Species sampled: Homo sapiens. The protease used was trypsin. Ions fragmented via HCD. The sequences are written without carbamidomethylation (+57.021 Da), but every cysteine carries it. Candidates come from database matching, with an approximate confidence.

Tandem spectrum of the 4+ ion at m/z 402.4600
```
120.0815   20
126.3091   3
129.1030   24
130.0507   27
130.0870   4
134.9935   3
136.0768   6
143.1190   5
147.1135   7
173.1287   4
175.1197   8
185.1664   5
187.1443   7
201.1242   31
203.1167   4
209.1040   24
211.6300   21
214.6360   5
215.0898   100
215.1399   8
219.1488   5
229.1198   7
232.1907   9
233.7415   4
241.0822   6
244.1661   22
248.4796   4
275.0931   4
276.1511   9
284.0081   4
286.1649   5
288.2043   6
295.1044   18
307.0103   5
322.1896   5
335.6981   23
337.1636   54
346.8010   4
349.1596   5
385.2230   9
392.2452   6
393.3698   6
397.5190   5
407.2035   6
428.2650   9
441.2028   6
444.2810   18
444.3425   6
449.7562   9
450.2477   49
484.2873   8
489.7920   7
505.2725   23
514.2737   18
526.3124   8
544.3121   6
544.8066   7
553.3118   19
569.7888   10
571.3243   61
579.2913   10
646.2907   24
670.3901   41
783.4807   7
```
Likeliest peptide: AHQLEEDIVSVTHK as its M+1 isotope
Confidence: 90%
PTMs: none
Elemental formula: C69H112N20O24
Bonds covered: 11 of 13
Source protein: Tax1-binding protein 1 (TAX1BP1, Q86VP1)
Species: Homo sapiens
Precursor neutral mass: 1605.811 Da (M+1 peak)
Order not shown by the fragments: A1-H2, T12-H13
Fragment matches: y5 (571.3243) | b3 (337.1636) | b4 (450.2477) | y6 (670.3901) | int(VT) (201.1242) | b2 (209.1040) | y1-H2O (129.1030) | y9-H2O^2+ (505.2725) | y6^2+ (335.6981) | y5-H2O (553.3118) | y9^2+ (514.2737) | y10-H2O^2+ (569.7888) | b5 (579.2913) | y8^2+ (449.7562) | y3 (385.2230) | y4 (484.2873) | int(DI) (229.1198) | y1 (147.1135) | y7 (783.4807) | y7^2+ (392.2452) | y5^2+ (286.1649) | int(VT-CO) (173.1287) | y1-NH3 (130.0870)